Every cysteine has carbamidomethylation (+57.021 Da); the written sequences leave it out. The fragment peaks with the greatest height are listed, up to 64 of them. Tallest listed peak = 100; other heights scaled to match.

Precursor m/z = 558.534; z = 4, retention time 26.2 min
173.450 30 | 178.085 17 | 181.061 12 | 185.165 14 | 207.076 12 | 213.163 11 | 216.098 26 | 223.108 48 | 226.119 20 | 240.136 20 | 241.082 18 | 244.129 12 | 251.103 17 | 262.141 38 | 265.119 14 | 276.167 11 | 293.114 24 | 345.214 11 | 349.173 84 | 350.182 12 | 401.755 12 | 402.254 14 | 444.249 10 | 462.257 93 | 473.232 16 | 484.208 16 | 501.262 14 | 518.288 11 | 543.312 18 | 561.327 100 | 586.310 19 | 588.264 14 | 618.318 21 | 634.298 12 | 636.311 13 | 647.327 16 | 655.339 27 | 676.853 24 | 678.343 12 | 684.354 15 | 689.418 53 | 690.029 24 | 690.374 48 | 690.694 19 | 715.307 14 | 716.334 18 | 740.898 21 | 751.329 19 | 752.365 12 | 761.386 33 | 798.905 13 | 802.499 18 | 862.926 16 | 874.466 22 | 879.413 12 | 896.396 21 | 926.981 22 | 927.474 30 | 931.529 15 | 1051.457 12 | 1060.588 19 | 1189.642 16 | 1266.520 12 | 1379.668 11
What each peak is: 262.141 -> y2, 349.173 -> y3, 462.257 -> y4, 561.327 -> y5, 689.418 -> y6, 345.214 -> y6 2+, 802.499 -> y7, 401.755 -> y7 2+, 931.529 -> y8, 1060.588 -> y9, 1189.642 -> y10, 676.853 -> y11 2+, 740.898 -> y12 2+, 862.926 -> y14 2+, 926.981 -> y15 2+, 618.318 -> y15 3+, 690.029 -> y17 3+, 251.103 -> b2, 636.311 -> b5, 751.329 -> b6, 879.413 -> b7, 715.307 -> b11 2+, 244.129 -> y2-H2O, 444.249 -> y4-H2O, 543.312 -> y5-H2O, 586.310 -> y10-H2O 2+, 223.108 -> a2, 216.098 -> int(SQ), 265.119 -> int(YE-CO), 293.114 -> int(YE)
Interpretation: YSQKEDKYEEEIKVLSDK
Probability correct: 0.99
Intensity explained: 58%
Bond coverage: 16 of 17
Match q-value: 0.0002
Taxon: Mus musculus
Precursor neutral mass: 2230.107 Da
Stretches of unproven order: D17-K18

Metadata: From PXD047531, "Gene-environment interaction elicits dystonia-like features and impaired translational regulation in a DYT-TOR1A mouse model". Source organism: Mus musculus. Sample conditions: material: cerebral cortex; treatment: naive (no nerve injury); fraction: 5. Enzyme used for proteolysis: trypsin. Spectra from Orbitrap Fusion, fragmentation method HCD.